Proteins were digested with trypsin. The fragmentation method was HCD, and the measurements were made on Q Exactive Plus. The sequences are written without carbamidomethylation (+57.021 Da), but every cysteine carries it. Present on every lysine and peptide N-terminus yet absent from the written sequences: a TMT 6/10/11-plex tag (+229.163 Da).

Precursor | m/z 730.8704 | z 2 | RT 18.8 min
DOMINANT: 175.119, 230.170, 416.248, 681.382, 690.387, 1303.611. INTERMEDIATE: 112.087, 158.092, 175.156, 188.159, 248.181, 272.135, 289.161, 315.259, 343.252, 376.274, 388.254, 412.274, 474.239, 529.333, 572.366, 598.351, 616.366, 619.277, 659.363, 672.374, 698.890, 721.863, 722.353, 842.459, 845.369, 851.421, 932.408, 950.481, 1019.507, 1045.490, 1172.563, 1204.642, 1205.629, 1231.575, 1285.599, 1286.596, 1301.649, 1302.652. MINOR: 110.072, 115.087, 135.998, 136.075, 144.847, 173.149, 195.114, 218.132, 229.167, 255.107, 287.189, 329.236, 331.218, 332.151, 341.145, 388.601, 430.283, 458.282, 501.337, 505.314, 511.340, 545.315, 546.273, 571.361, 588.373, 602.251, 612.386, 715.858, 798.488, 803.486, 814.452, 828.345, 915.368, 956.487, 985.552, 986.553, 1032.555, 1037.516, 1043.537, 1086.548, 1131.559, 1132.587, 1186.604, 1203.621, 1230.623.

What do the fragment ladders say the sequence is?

Precursor m/z = 730.8704, charge = 2+, neutral mass = 1459.726 Da.

y ladder as read from the C-terminus, with water plus a proton (19.018) as the base:
y1 175.119: +156.101 = R
y2 289.161: +114.042 = N
y(n) 619.277: +330.116 = a gap (residues unknown)
y(n) 845.369: +226.092 = a gap that fits E + P (order open)
y(n) 932.408: +87.039 = S
y(n) 1045.490: +113.082 = L/I
Intact peptide (MH+) less the final y ion: 415.24 = W with the terminal +229.16

Here is the b series, read from the N-terminus and starting from a proton (1.007):
b1 416.248: +415.241 = W with the terminal +229.16
b2 529.333: +113.085 = L/I
b3 616.366: +87.033 = S
b5 842.459: +226.093 = a gap that fits E + P (order open)
b6 956.487: +114.028 = N
b7 1043.537: +87.050 = S
b8 1172.563: +129.026 = E
Delta mass, final b ion to full peptide (MH+ minus water): 270.16 = a gap that fits N + R (order open)

Sequence with mass gaps: WLS[226.093 Da]NSENR. Each L may be isoleucine.

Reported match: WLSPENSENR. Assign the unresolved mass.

- PE: calculated 226.095, observed 226.093
Calculated mass 1459.726 Da; observed 1459.726 Da.

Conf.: high, 99%
Explained peaks:
112.09 immonium R-NH3
158.09 y1-NH3
175.12 y1
230.17 intact tag
272.14 y2-NH3
289.16 y2
341.15 int PEN
388.25 a1
416.25 b1
501.34 a2
529.33 b2
588.37 a3
598.35 b3-H2O
602.25 y5-NH3
616.37 b3
619.28 y5
721.86 prec-H2O^2
722.35 prec-NH3^2
828.35 y7-NH3
842.46 b5
845.37 y7
915.37 y8-NH3
932.41 y8
956.49 b6
1043.54 b7
1045.49 y9
1172.56 b8